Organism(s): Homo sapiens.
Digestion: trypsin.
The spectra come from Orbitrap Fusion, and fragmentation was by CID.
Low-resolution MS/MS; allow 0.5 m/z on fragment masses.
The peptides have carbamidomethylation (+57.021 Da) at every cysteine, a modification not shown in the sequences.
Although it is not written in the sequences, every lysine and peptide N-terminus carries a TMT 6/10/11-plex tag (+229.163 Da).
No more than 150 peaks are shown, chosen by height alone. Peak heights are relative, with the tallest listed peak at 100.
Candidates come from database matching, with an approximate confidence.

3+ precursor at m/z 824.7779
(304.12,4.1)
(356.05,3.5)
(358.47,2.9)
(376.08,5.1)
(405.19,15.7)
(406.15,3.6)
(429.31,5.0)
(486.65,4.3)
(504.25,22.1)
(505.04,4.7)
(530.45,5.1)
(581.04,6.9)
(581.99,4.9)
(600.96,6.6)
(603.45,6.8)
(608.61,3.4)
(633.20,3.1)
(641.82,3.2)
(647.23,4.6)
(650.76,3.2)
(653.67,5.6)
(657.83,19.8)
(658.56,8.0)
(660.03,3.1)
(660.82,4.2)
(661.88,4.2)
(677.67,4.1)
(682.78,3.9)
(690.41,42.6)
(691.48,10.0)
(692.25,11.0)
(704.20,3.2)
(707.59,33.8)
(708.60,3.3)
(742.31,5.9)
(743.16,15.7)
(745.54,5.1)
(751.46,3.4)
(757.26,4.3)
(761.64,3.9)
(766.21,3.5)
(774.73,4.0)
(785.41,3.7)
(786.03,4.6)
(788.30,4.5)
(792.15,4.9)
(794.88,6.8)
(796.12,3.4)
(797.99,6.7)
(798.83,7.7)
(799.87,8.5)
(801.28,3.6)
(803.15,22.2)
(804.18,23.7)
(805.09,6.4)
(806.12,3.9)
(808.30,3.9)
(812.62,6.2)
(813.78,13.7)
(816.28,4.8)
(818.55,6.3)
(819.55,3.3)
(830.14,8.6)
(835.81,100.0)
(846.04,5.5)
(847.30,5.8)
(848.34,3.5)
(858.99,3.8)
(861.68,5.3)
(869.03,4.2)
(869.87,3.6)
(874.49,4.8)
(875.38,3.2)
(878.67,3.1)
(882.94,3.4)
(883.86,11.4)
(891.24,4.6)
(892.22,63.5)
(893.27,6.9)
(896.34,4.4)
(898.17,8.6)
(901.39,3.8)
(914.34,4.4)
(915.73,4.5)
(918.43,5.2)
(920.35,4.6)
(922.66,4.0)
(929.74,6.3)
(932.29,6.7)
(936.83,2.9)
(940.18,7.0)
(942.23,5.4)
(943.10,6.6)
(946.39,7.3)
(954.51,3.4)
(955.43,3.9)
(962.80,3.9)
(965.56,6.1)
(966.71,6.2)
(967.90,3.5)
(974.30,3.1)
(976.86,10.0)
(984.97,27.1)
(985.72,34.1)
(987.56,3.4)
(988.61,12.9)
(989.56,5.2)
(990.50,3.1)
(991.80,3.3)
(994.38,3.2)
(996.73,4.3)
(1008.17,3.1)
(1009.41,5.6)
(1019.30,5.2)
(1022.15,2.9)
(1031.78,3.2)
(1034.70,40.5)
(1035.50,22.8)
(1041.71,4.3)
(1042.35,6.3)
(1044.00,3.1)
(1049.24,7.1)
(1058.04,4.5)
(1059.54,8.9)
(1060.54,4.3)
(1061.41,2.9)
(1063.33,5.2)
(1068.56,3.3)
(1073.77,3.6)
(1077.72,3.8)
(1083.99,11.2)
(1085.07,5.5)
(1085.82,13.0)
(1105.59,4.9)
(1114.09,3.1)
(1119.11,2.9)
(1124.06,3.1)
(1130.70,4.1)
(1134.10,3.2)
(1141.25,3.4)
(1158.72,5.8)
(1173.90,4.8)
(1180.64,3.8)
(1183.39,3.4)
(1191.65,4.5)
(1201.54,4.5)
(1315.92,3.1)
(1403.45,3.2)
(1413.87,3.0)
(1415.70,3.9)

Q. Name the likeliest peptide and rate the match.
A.
  MWLSPEEVLVANALWVTER - 99%

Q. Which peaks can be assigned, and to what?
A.
  304.12 y2
  405.19 y3
  504.25 y4
  690.41 y5
  874.49 y7
  988.61 y8
  1059.54 y9
  1201.54 b8
  657.83 b9²⁺
  707.59 b10²⁺
  743.16 b11²⁺
  799.87 b12²⁺
  835.81 b13²⁺
  892.22 b14²⁺
  984.97 b15²⁺
  1034.70 b16²⁺
  898.17 y16-H2O²⁺
  406.15 y3 M+1
  691.48 y5 M+1
  875.38 y7 M+1
  989.56 y8 M+1
  1060.54 y9 M+1

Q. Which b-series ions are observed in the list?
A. b8, b9, b10, b11, b12, b13, b14, b15 and b16.

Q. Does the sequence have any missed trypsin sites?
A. It has none.

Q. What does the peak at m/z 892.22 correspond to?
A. You are looking at b14²⁺ at m/z 892.22, which corresponds to the first 14 residues (MWLSPEEVLVANAL), charge 2+.